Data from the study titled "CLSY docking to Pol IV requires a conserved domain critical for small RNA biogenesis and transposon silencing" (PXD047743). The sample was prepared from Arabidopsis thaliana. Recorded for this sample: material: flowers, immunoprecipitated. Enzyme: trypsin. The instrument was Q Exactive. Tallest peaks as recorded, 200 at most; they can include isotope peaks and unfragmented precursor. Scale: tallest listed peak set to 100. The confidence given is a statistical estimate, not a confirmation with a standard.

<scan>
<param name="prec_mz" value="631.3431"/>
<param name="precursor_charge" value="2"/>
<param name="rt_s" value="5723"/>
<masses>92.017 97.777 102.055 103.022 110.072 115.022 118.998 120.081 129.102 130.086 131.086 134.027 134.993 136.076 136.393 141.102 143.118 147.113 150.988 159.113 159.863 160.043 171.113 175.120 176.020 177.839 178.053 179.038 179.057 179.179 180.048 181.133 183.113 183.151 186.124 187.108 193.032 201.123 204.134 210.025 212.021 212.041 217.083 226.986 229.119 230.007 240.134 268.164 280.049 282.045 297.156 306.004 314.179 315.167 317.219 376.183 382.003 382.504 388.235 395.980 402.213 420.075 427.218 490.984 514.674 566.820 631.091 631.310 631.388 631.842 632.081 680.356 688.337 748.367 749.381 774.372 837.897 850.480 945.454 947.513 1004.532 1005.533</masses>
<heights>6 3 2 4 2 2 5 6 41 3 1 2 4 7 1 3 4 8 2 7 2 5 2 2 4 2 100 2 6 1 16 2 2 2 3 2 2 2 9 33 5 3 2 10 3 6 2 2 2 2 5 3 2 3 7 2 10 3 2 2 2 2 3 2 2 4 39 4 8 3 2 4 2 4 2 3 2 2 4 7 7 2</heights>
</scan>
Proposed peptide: (ac)-SKGPGLFTDIGK
Est. probability: 99%
Competing matches: n/a
Molecular formula: C57H92N14O18
Precursor error: +0.2 ppm
Intensity explained: 25%
Cleavages seen: 8 of 11
Neutral mass: 1260.672 Da
Residues the ladder does not order: G5-L6, F7-D9
Fragment ions:
y1: 147.113
y2: 204.134
y3: 317.219
y6: 680.356
y8: 850.480
y9: 947.513
y10: 1004.532
y11 2+: 566.820
b3: 315.167
b9: 945.454
y1-H2O: 129.102
y1-NH3: 130.086
y2-H2O: 186.124
y2-NH3: 187.108
b2-H2O: 240.134
b3-H2O: 297.156
a1: 102.055
imm F: 120.081
y10 isotope: 1005.533